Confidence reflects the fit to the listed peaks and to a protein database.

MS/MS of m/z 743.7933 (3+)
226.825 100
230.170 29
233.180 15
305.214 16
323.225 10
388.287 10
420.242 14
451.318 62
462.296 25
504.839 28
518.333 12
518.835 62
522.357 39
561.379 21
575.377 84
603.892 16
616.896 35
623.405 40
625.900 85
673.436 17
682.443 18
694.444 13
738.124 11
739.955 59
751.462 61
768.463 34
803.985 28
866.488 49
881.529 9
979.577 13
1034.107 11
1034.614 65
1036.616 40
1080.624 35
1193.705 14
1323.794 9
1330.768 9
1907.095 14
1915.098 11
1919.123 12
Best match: [+304.2071]-DK[+304.2071]ALITIDGATAK[+304.2071] [near certain, 99%]
Modifications: a TMTpro tag on the N-terminus, a TMTpro tag on K2 and a TMTpro tag on K13
Elemental formula: C81[13C]21H176N18[15N]6O29
Calculated mass: 2228.3562 Da
Mass error: +0.9 ppm
Intensity explained: 66%
Bonds covered: 11 of 12
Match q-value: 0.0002
Observed mass: 2228.358 Da
Order taken from the database: K2-A3
Fragment ions: 305.214 -> tag ion, 420.242 -> b1, 451.318 -> y1, 462.296 -> b3++, 518.835 -> b4++, 522.357 -> y2, 575.377 -> b5++, 616.896 -> b6-H2O++, 623.405 -> y3, 625.900 -> b6++, 673.436 -> b7-H2O++, 682.443 -> b7++, 694.444 -> y4, 738.124 -> p-NH3+++, 739.955 -> b8++, 751.462 -> y5, 768.463 -> b9++, 803.985 -> b10++, 866.488 -> y6, 979.577 -> y7, 1080.624 -> y8, 1193.705 -> y9

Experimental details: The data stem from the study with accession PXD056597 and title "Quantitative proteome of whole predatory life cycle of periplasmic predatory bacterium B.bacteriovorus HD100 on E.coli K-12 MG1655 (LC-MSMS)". The biological source of the sample is Bdellovibrio bacteriovorus HD100. The sample: strain: HD100 and K-12 MG1655; material: cell pellet; genotype: wild type; medium: Ca/HEPES buffer. The digest was prepared with trypsin. The data come from Orbitrap Fusion Lumos.